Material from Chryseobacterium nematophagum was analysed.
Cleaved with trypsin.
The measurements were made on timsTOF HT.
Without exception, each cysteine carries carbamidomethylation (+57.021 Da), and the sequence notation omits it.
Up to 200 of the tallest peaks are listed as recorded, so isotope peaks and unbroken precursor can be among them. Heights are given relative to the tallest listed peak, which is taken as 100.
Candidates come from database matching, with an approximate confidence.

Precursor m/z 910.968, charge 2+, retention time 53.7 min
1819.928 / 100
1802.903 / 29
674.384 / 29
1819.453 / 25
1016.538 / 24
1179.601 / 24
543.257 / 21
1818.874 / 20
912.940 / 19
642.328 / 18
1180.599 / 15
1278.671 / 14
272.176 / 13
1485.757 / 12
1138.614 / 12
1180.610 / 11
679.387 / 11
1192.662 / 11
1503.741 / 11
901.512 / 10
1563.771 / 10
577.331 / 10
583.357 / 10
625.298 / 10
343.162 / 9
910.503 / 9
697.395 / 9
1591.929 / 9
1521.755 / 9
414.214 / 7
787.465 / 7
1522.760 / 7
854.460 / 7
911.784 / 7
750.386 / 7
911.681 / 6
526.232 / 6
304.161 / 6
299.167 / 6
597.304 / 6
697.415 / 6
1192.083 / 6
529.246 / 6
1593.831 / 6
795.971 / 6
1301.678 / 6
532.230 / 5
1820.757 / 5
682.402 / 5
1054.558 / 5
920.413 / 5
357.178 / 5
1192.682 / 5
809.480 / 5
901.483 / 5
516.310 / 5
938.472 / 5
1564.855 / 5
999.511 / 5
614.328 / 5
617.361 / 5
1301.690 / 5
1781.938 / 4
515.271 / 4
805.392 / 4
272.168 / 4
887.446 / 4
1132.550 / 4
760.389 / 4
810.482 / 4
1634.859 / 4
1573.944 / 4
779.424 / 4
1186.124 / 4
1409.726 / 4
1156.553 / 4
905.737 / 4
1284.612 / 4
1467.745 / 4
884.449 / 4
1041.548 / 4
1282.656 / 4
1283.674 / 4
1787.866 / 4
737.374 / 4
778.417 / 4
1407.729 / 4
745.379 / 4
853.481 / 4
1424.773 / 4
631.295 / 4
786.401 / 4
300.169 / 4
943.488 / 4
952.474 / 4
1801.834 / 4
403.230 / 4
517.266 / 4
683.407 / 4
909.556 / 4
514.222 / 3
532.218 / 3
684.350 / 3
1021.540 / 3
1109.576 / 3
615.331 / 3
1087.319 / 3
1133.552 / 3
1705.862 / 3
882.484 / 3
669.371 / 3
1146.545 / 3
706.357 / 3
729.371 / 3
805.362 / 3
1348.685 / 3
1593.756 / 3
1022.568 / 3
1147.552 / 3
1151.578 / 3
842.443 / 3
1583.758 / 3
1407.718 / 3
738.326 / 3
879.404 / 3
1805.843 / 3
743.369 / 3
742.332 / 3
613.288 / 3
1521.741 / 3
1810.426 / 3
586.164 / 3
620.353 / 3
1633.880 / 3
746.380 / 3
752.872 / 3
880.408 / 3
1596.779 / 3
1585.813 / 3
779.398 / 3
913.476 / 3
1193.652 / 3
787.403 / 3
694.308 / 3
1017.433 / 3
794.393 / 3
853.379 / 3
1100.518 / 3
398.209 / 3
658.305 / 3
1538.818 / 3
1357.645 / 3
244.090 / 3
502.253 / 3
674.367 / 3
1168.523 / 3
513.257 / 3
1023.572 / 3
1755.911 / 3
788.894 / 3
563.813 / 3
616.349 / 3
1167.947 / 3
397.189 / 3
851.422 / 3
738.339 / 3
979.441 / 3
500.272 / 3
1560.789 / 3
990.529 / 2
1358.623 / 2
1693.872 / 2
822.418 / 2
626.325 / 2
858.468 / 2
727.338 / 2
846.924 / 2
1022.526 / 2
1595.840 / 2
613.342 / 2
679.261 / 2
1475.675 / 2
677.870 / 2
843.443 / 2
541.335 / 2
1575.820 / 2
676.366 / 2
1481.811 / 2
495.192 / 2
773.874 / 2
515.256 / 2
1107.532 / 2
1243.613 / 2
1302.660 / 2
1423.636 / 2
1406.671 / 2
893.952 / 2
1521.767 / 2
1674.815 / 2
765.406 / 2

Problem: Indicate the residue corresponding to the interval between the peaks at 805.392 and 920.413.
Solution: Observed difference: 115.021. Matching residue: aspartate (D). Residue mass: 115.027.

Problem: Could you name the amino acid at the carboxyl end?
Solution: Arginine, written R.

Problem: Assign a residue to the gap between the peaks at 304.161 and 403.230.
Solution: The distance between the peaks is 99.069, which fits the residue mass of valine (V), 99.068.

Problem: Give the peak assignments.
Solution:
* 304.161 = y2
* 403.230 = y3
* 516.310 = y4
* 617.361 = y5
* 674.384 = y6
* 787.465 = y7
* 901.512 = y8
* 1016.538 = y9
* 1179.601 = y10
* 1278.671 = y11
* 1407.718 = y12
* 1521.755 = y13
* 414.214 = b3
* 543.257 = b4
* 642.328 = b5
* 805.392 = b6
* 920.413 = b7
* 999.511 = y9-NH3
* 1503.741 = y13-H2O
* 752.872 = y13-NH3++
* 397.189 = b3-NH3
* 526.232 = b4-NH3
* 625.298 = b5-NH3
* 1017.433 = b8-NH3
* 272.176 = a2
* 614.328 = a5
* 343.162 = internal-NEV
* 357.178 = internal-INE
* 615.331 = a5 13C
* 1180.599 = y10 13C
* 1180.610 = y10 13C
* 1522.760 = y13 13C

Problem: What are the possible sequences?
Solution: WINEVYDNLGTLVER (confidence 99%)

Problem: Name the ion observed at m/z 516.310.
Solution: Peak m/z 516.310 -> y4: the last 4 residues (LVER), charge 1+.

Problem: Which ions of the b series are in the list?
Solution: b3, b4, b5, b6 and b7.